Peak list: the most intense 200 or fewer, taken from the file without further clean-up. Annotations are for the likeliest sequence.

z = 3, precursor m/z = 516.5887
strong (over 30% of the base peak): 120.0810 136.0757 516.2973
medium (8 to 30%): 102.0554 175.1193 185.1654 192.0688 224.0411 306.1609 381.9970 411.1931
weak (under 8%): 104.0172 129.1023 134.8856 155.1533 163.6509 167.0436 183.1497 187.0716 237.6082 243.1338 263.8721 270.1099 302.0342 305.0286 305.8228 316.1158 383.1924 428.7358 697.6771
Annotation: 175.1193 is y1 +R, 306.1609 is y2 +M, 187.0716 is b2 +EG, 316.1158 is b3 +E, 411.1931 is b4-H2O, 102.0554 is a1, 243.1338 is int EL, 120.0810 is F immonium
Possible sequences:
- EGELVFNNEPIMR | 90%
PTMs: none
Calculated mass: 1546.7450 Da
Mass error: -0.5 ppm
Bond coverage: 4 of 12
Species: Bacillus subtilis

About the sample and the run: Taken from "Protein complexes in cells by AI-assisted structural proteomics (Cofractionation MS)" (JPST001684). The sample originates from Bacillus subtilis subsp. subtilis str. 168. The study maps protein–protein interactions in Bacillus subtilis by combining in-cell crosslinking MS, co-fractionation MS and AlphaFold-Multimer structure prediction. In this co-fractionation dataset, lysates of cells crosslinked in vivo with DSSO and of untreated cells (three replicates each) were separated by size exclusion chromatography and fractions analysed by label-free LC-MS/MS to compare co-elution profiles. The sample was digested using trypsin. Instrument: Q Exactive.